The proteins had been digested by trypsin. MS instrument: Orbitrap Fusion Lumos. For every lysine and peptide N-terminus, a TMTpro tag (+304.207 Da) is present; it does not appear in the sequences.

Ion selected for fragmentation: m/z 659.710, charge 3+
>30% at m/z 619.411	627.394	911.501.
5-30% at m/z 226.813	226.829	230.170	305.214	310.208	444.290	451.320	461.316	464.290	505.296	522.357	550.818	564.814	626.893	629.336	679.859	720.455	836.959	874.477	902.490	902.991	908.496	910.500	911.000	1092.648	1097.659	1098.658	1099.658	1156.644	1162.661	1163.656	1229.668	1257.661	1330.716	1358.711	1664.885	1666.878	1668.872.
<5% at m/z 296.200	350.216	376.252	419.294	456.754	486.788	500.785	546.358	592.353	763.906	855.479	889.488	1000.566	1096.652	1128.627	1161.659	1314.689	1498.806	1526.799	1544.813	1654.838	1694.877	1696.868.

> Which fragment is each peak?
intact tag (305.214); y3++ (310.208); y1 (451.320); b5-NH3++ (456.754); b1 (461.316); b6++ (500.785); y2 (522.357); b7++ (564.814); y3 (619.411); b8++ (629.336); b9++ (679.859); y4 (720.455); b11++ (763.906); b4-NH3 (855.479); b6 (1000.566); b7 (1128.627); a8 (1229.668); b8 (1257.661); a9 (1330.716); b9 (1358.711); y11-H2O (1498.806); b11 (1526.799)

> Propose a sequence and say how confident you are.
RPWQGAQETPAK (very high)

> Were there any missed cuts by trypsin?
Zero.

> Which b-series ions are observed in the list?
b1, b6, b7, b8, b9 and b11.